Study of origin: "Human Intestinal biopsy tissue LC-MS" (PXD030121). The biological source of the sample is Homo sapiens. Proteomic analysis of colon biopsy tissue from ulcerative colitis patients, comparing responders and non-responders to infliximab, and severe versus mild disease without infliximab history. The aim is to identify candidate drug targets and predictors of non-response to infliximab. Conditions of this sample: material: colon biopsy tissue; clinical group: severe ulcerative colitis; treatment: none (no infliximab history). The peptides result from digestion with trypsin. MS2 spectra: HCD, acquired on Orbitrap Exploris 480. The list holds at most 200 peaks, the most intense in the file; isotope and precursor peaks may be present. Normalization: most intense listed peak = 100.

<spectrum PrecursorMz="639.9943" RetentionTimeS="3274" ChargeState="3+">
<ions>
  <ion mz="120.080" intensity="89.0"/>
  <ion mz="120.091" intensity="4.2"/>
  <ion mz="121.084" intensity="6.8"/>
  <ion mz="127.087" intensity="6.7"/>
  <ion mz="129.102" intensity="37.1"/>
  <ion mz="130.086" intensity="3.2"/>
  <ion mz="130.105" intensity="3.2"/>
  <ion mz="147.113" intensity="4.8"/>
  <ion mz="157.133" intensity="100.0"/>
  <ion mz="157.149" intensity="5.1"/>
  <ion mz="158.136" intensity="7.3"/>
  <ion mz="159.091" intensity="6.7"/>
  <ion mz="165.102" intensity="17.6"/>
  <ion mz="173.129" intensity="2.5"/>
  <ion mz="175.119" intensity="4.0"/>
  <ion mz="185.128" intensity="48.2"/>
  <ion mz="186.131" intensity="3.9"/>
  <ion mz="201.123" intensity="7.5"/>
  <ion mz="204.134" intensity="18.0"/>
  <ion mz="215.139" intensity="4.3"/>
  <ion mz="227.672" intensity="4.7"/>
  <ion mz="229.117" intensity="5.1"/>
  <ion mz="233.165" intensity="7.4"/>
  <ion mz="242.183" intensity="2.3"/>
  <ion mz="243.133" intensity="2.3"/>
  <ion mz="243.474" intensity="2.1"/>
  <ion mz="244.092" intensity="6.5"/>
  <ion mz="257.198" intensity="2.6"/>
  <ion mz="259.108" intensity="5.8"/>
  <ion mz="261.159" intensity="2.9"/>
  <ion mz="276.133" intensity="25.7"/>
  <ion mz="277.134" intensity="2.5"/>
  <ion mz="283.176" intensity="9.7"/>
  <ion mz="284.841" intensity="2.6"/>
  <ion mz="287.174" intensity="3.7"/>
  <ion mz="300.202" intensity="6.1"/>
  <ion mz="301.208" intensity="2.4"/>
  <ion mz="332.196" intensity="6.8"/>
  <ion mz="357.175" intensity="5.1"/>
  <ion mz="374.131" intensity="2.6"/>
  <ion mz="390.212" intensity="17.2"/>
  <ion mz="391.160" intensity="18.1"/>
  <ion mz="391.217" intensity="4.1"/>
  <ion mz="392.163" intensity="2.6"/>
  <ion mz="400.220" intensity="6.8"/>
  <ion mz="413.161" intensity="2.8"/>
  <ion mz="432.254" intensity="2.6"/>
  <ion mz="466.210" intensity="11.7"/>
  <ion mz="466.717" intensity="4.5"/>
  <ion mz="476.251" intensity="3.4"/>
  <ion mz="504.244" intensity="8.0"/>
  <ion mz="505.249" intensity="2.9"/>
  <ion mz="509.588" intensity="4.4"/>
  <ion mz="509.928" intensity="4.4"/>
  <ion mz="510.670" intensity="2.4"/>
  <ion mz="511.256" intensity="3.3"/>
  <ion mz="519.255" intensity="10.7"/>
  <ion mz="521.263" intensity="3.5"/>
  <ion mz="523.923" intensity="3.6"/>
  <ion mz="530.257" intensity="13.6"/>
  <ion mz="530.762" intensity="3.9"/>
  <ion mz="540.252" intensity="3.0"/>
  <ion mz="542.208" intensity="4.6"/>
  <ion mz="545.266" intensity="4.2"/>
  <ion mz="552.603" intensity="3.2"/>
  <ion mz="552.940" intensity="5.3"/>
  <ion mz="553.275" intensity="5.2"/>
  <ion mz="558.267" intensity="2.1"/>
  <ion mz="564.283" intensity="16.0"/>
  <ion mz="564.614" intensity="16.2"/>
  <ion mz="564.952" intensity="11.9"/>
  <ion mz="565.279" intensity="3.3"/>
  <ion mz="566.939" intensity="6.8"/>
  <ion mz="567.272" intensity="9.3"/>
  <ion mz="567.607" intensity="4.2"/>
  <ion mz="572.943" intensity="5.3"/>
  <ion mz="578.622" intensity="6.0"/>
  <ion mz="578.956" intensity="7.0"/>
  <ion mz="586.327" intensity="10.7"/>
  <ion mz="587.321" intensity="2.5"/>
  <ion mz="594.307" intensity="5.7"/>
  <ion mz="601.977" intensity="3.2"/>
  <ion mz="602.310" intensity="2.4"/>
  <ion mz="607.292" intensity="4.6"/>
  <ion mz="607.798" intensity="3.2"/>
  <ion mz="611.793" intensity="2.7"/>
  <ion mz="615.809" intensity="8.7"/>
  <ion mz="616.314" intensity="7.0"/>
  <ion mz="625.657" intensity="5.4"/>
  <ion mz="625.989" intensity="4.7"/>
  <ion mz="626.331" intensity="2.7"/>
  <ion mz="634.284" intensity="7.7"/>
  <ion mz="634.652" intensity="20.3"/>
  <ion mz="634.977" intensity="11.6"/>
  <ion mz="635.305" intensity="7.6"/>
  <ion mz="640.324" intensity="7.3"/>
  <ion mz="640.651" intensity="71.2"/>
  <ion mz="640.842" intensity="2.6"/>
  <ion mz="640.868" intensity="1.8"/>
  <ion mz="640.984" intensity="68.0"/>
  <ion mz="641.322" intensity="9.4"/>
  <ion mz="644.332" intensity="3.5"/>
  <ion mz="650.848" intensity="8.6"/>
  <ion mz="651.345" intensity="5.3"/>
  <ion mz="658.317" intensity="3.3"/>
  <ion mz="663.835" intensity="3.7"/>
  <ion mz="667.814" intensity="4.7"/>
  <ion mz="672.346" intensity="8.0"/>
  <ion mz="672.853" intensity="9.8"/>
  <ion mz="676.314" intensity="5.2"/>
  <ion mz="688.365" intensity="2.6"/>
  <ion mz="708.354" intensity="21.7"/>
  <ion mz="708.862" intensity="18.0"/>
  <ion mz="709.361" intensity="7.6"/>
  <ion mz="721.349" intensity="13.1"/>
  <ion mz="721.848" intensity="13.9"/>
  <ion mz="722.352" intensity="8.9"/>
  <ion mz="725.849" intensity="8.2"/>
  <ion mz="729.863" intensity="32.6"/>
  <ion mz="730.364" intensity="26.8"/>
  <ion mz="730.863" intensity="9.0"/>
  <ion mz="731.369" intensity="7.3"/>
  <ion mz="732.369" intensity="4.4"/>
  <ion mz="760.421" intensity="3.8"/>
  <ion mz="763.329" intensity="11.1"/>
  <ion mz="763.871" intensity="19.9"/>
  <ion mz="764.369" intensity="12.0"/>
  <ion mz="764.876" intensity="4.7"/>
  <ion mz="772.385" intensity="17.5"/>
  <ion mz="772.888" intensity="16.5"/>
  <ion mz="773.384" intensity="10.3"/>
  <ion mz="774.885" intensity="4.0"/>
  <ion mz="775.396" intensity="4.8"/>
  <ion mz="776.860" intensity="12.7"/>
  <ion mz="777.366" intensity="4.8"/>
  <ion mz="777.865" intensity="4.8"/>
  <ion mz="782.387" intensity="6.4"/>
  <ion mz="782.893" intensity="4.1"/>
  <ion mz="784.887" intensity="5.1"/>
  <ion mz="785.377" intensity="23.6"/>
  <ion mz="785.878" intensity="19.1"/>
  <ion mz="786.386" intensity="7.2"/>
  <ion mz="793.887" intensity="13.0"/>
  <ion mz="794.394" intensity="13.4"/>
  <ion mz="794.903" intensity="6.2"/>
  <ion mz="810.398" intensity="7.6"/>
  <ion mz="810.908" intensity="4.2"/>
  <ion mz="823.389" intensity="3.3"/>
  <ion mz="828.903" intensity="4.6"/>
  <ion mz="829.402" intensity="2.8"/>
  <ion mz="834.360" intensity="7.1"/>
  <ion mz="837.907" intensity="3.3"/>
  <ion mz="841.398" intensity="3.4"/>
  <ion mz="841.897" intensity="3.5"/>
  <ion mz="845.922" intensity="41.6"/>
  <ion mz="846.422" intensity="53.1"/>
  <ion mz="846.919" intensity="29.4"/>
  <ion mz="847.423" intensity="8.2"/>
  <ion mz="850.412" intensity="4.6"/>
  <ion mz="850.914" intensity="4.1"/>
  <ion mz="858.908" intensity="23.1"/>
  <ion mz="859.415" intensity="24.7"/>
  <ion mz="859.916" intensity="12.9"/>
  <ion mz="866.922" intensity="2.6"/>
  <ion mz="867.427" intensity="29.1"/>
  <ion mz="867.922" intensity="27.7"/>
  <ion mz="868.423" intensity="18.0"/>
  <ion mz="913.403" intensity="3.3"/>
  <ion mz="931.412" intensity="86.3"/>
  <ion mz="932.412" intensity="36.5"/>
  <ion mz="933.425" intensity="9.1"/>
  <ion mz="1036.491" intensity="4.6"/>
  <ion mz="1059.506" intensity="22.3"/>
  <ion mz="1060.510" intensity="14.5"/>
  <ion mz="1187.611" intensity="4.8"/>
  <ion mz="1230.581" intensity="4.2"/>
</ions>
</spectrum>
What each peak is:
y(1)+ 147.113
y(2)+ 204.134
y(3)+ 390.212
y(4)+ 519.255
y(5)+ 634.284
y(6)+ 763.329
y(7)+ 834.360
y(8)+ 931.412
y(8)++ 466.210
y(9)+ 1059.506
y(9)++ 530.257
y(10)++ 615.809
y(11)++ 672.346
y(12)++ 729.863
y(13)++ 793.887
y(14)++ 867.427
y(14)+++ 578.622
y(15)+++ 616.314
b(2)+ 185.128
b(3)+ 332.196
b(6)+ 688.365
y(1)-H2O+ 129.102
y(1)-NH3+ 130.086
y(8)-H2O+ 913.403
y(10)-NH3++ 607.292
y(11)-NH3++ 663.835
y(12)-NH3++ 721.349
y(13)-H2O++ 784.887
y(13)-NH3++ 785.377
y(14)-NH3++ 858.908
a(2)+ 157.133
int(DI-CO) 201.123
int(DI) 229.117
int(LF-CO) 233.165
int(QD) 244.092
int(LF) 261.159
int(FQ) 276.133
int(K[Carbamyl]K) 300.202
int(QDI) 357.175
int(FQD) 391.160
int(DIK[Carbamyl]) 400.220
int(LFQD) 504.244
int(PAEDE) 542.208
immonium F 120.080
immonium W 159.091
immonium F isotope 121.084
y(1)-H2O+ isotope 130.105
a(2)+ isotope 158.136
b(2)+ isotope 186.131
int(FQ) isotope 277.134
int(K[Carbamyl]K) isotope 301.208
y(3)+ isotope 391.217
int(FQD) isotope 392.163
int(LFQD) isotope 505.249
y(9)++ isotope 530.762
y(14)+++ isotope 578.956
y(10)-NH3++ isotope 607.798
y(11)++ isotope 672.853
y(12)-NH3++ isotope 721.848
y(12)-NH3++ 2nd isotope 722.352
y(12)++ isotope 730.364
y(12)++ 2nd isotope 730.863
y(12)++ 3rd isotope 731.369
y(13)-NH3++ isotope 785.878
y(13)-NH3++ 2nd isotope 786.386
y(13)++ isotope 794.394
y(14)-NH3++ isotope 859.415
y(14)-NH3++ 2nd isotope 859.916
y(14)++ isotope 867.922
y(14)++ 2nd isotope 868.423
y(8)+ isotope 932.412
y(9)+ isotope 1060.510
Rank 1: ALFQDIK[Carbamyl]KPAEDEWGK (85%) or something unlisted (15%)
PTMs: carbamylation on K7 | Molecular formula: C87H132N22O27 | Mass error: -1.1 ppm | Bonds covered: 15 of 15 | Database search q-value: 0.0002 | Taxon: Homo sapiens | Measured neutral mass: 1916.961 Da | Residues the ladder does not order: none